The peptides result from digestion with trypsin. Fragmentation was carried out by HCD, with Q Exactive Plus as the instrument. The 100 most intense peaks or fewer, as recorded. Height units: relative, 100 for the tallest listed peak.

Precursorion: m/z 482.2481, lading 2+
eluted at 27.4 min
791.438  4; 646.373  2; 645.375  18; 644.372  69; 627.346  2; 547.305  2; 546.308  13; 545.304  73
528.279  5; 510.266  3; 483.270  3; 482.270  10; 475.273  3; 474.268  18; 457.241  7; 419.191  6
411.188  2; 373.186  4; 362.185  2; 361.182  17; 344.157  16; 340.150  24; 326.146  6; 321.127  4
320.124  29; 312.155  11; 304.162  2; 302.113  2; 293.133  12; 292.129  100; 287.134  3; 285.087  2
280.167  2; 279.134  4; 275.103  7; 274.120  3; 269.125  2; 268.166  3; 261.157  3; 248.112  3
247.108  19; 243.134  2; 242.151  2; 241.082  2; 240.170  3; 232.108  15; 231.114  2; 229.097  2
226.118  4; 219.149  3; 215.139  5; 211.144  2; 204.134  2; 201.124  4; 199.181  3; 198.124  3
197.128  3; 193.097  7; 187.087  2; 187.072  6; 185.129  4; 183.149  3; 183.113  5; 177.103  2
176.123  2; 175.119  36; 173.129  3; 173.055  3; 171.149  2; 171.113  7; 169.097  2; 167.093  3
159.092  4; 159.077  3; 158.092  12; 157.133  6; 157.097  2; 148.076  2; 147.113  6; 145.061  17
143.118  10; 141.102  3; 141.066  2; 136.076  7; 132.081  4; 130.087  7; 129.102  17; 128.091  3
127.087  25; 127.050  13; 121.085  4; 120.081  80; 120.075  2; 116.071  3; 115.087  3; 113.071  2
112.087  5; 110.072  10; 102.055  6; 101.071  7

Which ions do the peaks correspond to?
imm E = 102.055 | imm R-NH3 = 112.087 | imm F = 120.081 | imm F 13C = 121.085 | VA-CO internal = 143.118 | a1 = 145.061 | AI-CO internal = 157.133 | y1-NH3 = 158.092 | GE-CO internal = 159.077 | VA internal = 171.113 | b1 = 173.055 | y1 = 175.119 | y1 13C = 176.123 | AI internal = 185.129 | GE internal = 187.072 | AIG internal = 242.151 | y2-NH3 = 287.134 | a2 = 292.129 | a2 13C = 293.133 | b2-H2O = 302.113 | y2 = 304.162 | b2 = 320.124 | b2 13C = 321.127 | y3-NH3 = 344.157 | y3 = 361.182 | y3 13C = 362.185 | b3 = 419.191 | y4-NH3 = 457.241 | y4 = 474.268 | y4 13C = 475.273 | y5-NH3 = 528.279 | y5 = 545.304 | y5 13C = 546.308 | y6-NH3 = 627.346 | y6 = 644.372 | y6 13C = 645.375 | y6 13C2 = 646.373 | y7 = 791.438

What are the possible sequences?
(+57.02)-DFVAIGER
Posterior probability: 85%
Other contenders: something else (15%)

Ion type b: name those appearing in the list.
b1, b2 and b3.

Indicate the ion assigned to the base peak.
That peak, m/z 292.129, is a2: the first 2 residues (DF), charge 1+, minus CO.

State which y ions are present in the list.
y1, y2, y3, y4, y5, y6 and y7.

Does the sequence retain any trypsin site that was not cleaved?
Missed cleavages: none.